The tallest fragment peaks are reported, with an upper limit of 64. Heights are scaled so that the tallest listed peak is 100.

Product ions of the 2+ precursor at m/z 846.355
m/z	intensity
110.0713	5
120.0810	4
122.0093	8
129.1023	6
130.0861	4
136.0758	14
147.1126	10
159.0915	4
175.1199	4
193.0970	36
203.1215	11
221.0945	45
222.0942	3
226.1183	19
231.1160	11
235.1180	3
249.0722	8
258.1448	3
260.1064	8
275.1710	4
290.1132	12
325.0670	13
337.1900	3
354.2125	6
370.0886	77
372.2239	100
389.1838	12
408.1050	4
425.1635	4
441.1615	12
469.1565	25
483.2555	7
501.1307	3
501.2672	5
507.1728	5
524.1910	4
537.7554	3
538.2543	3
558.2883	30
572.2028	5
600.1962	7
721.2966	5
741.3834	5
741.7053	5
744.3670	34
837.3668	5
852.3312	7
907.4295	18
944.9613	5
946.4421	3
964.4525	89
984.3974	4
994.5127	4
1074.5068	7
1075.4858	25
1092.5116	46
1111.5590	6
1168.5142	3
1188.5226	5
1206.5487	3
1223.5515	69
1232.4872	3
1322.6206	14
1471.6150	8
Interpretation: GYC[Methylthio]VMQGYWGEPQK (prob. 99%)
Chemical formula: C75H106N18O21S3
Calculated mass: 1690.6942 Da
Neutral mass: 1690.695 Da
Fragment assignments: 129.1023 [y1-H2O] | 130.0861 [y1-NH3] | 136.0758 [immonium Y] | 147.1126 [y1] | 159.0915 [immonium W] | 193.0970 [a2] | 203.1215 [internal-VM-CO] | 221.0945 [b2] | 226.1183 [internal-PQ] | 231.1160 [internal-VM] | 249.0722 [internal-C[Methylthio]V] | 258.1448 [y2-NH3] | 260.1064 [internal-MQ] | 275.1710 [y2] | 354.2125 [y3-H2O] | 370.0886 [b3] | 372.2239 [y3] | 441.1615 [a4] | 469.1565 [b4] | 483.2555 [y4-H2O] | 501.2672 [y4] | 537.7554 [y9-H2O++] | 538.2543 [y9-H2O++ 13C] | 558.2883 [y5] | 572.2028 [a5] | 600.1962 [b5] | 744.3670 [y6] | 907.4295 [y7] | 946.4421 [y8-H2O] | 964.4525 [y8] | 1074.5068 [y9-H2O] | 1075.4858 [y9-NH3] | 1092.5116 [y9] | 1223.5515 [y10] | 1322.6206 [y11] | 1471.6150 [y12]

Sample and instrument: The sample originates from Rattus norvegicus. Liver powder solubilised in 1% SDS, reduced with TCEP, alkylated with MMTS, SP4 cleanup, Lys-C/trypsin digestion, C18 desalting; 50 cm C18 nanoLC, 120 min gradient, Orbitrap Exploris 480 DDA with FAIMS (-40/-60 V). Recorded for this sample: strain: BXH6 recombinant inbred; material: liver; genotype: Tuft1 nonsense mutant. The protein sample was treated with trypsin for digestion. The instrument in this experiment was Orbitrap Exploris 480; ions were fragmented by HCD.